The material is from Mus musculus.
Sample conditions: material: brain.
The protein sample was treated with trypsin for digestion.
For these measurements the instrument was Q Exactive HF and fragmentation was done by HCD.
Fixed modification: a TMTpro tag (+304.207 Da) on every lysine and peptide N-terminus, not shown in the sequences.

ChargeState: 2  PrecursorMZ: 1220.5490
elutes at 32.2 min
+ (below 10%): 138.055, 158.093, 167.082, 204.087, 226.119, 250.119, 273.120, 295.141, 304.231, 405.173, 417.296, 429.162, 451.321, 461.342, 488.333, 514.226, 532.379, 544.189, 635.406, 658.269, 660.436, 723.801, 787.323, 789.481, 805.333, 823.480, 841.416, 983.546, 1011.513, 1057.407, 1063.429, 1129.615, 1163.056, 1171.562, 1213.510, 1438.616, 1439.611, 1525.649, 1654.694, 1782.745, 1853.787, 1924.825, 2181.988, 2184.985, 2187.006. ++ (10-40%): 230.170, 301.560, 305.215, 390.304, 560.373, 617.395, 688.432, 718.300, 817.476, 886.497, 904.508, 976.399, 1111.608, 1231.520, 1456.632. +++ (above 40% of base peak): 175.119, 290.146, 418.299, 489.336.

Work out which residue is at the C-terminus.
Residue: arginine (R).

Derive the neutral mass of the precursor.
2439.083 Da, where the mass equals 2 times (m/z − 1.00728).

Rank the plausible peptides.
1. LAAGAES[+79.9663]PQPASGNSPSEDDR: 0.99

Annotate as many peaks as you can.
158.09 = y(1)-NH3, 175.12 = y(1), 226.12 = int. PQ, 273.12 = y(2)-NH3, 290.15 = y(2), 305.22 = intact tag, 390.30 = a(1), 405.17 = y(3), 418.30 = b(1), 429.16 = int. PSED, 461.34 = a(2), 489.34 = b(2), 514.23 = int. PASGNS, 532.38 = a(3), 544.19 = int. PSEDD, 560.37 = b(3), 617.40 = b(4), 660.44 = a(5), 688.43 = b(5), 718.30 = y(6), 787.32 = y(7)-H2O, 789.48 = a(6), 805.33 = y(7), 817.48 = b(6), 886.50 = b(7)-H3PO4, 976.40 = y(9), 983.55 = b(8)-H3PO4, 1063.43 = y(10), 1111.61 = b(9)-H3PO4, 1171.56 = precursor-H3PO4++, 1213.51 = y(12)-H2O, 1231.52 = y(12), 1438.62 = y(14)-H2O, 1439.61 = y(14)-NH3, 1456.63 = y(14), 1525.65 = y(15)-H3PO4, 1654.69 = y(16)-H3PO4, 1782.75 = y(18)-H3PO4, 1853.79 = y(19)-H3PO4, 1924.83 = y(20)-H3PO4

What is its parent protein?
Protein kinase C epsilon type (Prkce, P16054), residues 323 to 343.

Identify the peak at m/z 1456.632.
For m/z 1456.632, the assignment is y(14): the last 14 residues (PQPASGNSPSEDDR), charge 1+.